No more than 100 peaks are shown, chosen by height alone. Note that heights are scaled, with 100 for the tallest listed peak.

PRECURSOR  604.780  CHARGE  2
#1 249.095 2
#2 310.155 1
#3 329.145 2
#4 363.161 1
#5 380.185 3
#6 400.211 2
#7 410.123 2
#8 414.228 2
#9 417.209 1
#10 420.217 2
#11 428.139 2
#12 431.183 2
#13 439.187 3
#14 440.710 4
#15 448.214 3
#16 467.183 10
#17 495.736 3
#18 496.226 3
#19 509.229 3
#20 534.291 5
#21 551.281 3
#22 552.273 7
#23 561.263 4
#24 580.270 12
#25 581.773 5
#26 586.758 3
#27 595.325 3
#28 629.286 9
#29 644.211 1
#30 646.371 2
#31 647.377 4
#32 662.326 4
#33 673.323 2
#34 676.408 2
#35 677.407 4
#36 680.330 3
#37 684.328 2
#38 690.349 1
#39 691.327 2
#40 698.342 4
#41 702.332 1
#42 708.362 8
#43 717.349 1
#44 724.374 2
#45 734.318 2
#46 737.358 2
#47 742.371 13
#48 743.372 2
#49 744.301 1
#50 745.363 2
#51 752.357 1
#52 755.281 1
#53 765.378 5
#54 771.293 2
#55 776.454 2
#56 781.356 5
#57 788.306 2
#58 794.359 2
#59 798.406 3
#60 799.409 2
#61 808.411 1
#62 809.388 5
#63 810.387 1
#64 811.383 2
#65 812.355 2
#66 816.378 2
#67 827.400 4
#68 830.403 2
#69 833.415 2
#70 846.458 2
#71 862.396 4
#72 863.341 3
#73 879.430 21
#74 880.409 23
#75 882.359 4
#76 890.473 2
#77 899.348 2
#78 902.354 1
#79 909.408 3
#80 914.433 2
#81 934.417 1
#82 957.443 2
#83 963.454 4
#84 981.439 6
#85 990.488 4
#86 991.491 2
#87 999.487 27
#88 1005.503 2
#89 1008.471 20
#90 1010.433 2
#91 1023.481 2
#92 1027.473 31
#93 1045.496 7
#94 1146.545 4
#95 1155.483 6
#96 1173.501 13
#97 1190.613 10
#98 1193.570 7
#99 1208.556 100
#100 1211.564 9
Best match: AEEHLKGDFY
Conf.: very strong
Alternative assignments: none
Elemental formula: C55H77N13O18
Calculated mass: 1207.5510 Da
Protein match: Protein SON (SON, P18583)
Location: 1515-1524
Organism: Homo sapiens
Neutral mass: 1207.545 Da
Stretches of unproven order: A1-E2
Ion assignments:
329.145  y2
629.286  y5
742.371  y6
879.430  y7
1008.471  y8
467.183  b4
580.270  b5
708.362  b6
765.378  b7
880.409  b8
440.710  b8²⁺
1027.473  b9
724.374  y6-H2O
495.736  y8-H2O²⁺
496.226  y8-NH3²⁺
690.349  b6-H2O
691.327  b6-NH3
862.396  b8-H2O
1010.433  b9-NH3
439.187  a4
552.273  a5
999.487  a9
1208.556  prec
380.185  int EHL
414.228  int LKGD
448.214  int KGDF
509.229  int EEHL
743.372  y6 isotope

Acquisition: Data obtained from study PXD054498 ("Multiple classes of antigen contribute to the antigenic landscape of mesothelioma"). In terms of species, the sample is from Homo sapiens. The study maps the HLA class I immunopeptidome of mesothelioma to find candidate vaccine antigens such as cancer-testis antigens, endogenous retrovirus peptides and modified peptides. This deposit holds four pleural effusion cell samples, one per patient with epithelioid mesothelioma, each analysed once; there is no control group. Conditions of this sample: material: pleural effusion cells; clinical group: epithelioid malignant pleural mesothelioma; extract: HLA class I peptides (W6/32 immunoprecipitation). The peptides were not produced by a protease digestion step. Note that the instrument was Bruker Daltonics timsTOF series.